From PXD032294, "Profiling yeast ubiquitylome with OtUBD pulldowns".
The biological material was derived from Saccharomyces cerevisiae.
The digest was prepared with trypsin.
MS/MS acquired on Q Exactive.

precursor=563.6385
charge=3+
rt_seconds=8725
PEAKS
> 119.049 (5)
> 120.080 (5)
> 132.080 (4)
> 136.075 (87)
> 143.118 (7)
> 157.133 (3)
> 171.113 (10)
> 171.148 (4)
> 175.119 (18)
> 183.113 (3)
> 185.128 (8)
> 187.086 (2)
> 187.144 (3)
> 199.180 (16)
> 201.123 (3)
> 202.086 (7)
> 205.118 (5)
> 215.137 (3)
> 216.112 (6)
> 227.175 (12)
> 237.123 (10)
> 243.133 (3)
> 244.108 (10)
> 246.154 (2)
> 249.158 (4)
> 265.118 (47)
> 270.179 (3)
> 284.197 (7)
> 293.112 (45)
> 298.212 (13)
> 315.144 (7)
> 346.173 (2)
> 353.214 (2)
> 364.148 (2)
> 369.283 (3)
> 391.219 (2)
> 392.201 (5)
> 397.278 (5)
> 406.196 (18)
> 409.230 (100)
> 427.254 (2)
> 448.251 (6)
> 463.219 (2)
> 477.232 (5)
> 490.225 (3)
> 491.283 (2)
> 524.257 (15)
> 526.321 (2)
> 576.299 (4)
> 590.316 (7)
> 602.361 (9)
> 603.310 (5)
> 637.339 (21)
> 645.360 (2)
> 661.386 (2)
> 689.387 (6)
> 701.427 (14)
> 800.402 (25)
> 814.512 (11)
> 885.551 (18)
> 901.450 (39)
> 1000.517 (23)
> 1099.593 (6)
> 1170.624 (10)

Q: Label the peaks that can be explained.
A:
- 175.119: y_1+ +R
- 409.230: y_3+ +PH
- 205.118: y_3++
- 524.257: y_4+ +D
- 637.339: y_5+ +I
- 800.402: y_6+ +Y
- 901.450: y_7+ +T
- 1000.517: y_8+ +V
- 1099.593: y_9+ +V
- 1170.624: y_10+ +A
- 293.112: b_2+ +YE
- 406.196: b_3+ +L
- 590.316: b_5+ +IA
- 689.387: b_6+ +V
- 391.219: y_3-H2O+
- 392.201: y_3-NH3+
- 265.118: a_2+
- 661.386: a_6+
- 143.118: AV-CO internal
- 157.133: IA-CO internal
- 171.113: AV internal
- 183.113: VT-H2O internal
- 185.128: IA internal
- 199.180: LI-CO internal
- 201.123: VT internal
- 215.137: EL-CO internal
- 227.175: LI internal
- 243.133: EL internal
- 270.179: AVV internal
- 284.197: IAV internal
- 298.212: LIA internal
- 397.278: LIAV internal
- 427.254: ELIA internal
- 136.075: immonium Y

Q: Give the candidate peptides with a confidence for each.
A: YELIAVVTYIDPHR
ID confidence: 99%

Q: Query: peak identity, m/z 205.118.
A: Peak at m/z 205.118, assigned y_3++: the last 3 residues (PHR), charge 2+.